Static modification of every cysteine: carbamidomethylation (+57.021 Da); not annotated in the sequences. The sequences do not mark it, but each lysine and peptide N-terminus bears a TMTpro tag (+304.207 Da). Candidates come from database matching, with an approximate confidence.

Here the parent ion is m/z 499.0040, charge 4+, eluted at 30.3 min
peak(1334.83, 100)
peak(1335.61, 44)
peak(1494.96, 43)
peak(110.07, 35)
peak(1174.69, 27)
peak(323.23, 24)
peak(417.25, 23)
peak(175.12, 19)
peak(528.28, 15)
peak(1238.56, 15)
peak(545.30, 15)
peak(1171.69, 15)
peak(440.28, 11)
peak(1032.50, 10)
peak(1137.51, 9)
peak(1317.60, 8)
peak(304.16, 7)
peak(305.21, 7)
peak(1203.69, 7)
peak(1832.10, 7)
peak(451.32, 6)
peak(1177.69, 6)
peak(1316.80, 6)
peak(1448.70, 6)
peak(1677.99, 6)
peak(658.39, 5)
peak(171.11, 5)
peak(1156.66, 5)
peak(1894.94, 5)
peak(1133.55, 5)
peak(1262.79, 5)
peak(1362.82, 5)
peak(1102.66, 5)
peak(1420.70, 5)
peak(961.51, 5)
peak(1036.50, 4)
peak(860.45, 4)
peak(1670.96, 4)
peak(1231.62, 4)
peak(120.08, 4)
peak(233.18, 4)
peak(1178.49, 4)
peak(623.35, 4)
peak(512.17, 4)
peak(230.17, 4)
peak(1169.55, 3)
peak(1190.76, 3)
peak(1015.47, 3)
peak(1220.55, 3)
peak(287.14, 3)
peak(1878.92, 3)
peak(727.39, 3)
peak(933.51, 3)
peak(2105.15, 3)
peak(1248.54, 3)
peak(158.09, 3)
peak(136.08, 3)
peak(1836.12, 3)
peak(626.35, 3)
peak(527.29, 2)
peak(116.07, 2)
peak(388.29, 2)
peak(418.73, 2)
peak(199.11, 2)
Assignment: PTGTYHGDSDLQLER
P(correct): 0.99
Theoretical neutral mass: 1991.9873 Da
Error: -0.2 ppm
Explained intensity: 38%
Neutral mass: 1991.987 Da
Termini: one end was not made by the enzyme
Residues whose order the peaks leave open: P1-Y5, G7-D8, S9-D10
Peak annotations: H immonium 110.07; Y immonium 136.08; y1-NH3 158.09; y1 175.12; y2-NH3 287.14; y2 304.16; whole tag 305.21; y3 417.25; y4-H2O 527.29; y4-NH3 528.28; y4 545.30; y5 658.39; y7 860.45; a6 933.51; b6 961.51; y9-NH3 1015.47; y9 1032.50; b8 1133.55; y10 1169.55; b10-H2O 1317.60; b10 1335.61; a11 1420.70; b11 1448.70

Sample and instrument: organism=Rattus norvegicus. Proteolytic enzyme: trypsin. MS/MS acquired on Q Exactive HF.